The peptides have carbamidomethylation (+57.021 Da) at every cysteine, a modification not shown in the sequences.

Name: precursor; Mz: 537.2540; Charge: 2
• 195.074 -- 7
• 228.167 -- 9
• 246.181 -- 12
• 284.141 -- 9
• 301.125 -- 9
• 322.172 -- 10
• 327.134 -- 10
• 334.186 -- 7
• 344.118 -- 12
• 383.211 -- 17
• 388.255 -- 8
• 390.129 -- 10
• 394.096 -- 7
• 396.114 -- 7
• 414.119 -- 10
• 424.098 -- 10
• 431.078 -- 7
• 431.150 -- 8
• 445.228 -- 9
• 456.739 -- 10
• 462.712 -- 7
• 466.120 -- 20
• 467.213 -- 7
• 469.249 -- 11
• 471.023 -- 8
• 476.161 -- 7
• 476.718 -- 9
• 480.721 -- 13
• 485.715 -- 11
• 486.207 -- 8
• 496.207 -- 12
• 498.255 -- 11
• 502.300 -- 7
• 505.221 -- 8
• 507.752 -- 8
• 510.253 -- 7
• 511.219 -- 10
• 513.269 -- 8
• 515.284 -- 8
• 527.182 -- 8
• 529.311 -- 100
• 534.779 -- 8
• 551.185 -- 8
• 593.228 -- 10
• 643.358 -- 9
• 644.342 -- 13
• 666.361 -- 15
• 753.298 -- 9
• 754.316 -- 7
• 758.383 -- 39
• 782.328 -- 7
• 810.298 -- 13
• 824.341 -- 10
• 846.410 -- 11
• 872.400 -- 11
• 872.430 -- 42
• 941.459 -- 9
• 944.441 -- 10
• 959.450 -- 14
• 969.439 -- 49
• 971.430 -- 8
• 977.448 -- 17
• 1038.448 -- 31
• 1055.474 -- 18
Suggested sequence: NSNDNPWVK
Reliability: almost certain
Chemical formula: C46H68N14O16
Calculated mass: 1072.4938 Da
Error: -0.3 ppm
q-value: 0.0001
Source protein: Cytochrome c1 (CCNA_00507, A0A0H3C704)
Protein positions: 87-95
Protein's organism: Caulobacter vibrioides
Precursor neutral mass: 1072.493 Da
Assigned peaks:
m/z 246.181: y(2)
m/z 529.311: y(4)
m/z 643.358: y(5)
m/z 758.383: y(6)
m/z 872.430: y(7)
m/z 959.450: y(8)
m/z 431.150: b(4)
m/z 941.459: y(8)-H2O
m/z 414.119: b(4)-NH3
m/z 527.182: b(5)-H2O
m/z 344.118: internal NDN
m/z 383.211: internal PWV

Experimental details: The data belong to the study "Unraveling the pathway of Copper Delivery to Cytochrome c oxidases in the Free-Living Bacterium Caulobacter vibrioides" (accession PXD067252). Derived from Caulobacter vibrioides NA1000. The study examines how Caulobacter vibrioides delivers copper to its aa3-type and cbb3-type cytochrome c oxidases, including the roles of the FixI ATPase, the PccA chaperone, CtaG and the outer membrane receptor TccA. Label-free proteomics compared whole-cell proteomes of wild type and Cu-trafficking or oxidase mutants, and of cells grown aerobically or microaerobically in PYE medium. Conditions of this sample: strain: NA1000; material: whole cells. Peptides were generated by digestion with trypsin. MS used: timsTOF Pro.